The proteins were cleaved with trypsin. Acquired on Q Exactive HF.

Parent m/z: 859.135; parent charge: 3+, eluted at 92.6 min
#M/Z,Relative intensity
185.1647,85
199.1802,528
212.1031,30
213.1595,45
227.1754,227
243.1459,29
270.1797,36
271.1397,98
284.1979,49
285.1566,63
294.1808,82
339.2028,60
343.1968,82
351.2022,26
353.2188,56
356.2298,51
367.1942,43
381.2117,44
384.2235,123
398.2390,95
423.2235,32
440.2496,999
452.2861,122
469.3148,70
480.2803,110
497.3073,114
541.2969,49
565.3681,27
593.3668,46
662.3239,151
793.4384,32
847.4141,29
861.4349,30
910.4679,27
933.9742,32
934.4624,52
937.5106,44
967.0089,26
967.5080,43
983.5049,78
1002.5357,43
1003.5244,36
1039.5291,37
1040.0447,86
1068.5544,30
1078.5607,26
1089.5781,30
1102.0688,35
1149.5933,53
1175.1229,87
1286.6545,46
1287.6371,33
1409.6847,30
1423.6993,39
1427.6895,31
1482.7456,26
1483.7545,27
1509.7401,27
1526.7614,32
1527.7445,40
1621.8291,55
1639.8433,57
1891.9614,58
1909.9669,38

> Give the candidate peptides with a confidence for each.
LLGNVLVC[Carbamidomethyl]VLAHHFGKEFTPPVQ
Confidence: very high, 99%

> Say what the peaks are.
int VL-CO 185.1647
a2 199.1802
int VL 213.1595
b2 227.1754
int GNV 271.1397
b3 284.1979
int LGN 285.1566
int PPV 294.1808
y3 343.1968
b4-NH3 381.2117
int LGNV 384.2235
b4 398.2390
y4-NH3 423.2235
y4 440.2496
a5 469.3148
b5-NH3 480.2803
b5 497.3073
y5 541.2969
b6-NH3 593.3668
y16^2+ 933.9742
y17^2+ 983.5049
y18^2+ 1040.0447
y19^2+ 1089.5781
y10 1149.5933
y11 1286.6545
y12 1423.6993

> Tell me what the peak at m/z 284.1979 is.
m/z: 284.1979 | Ion: b3 | Description: the first 3 residues (LLG), charge 1+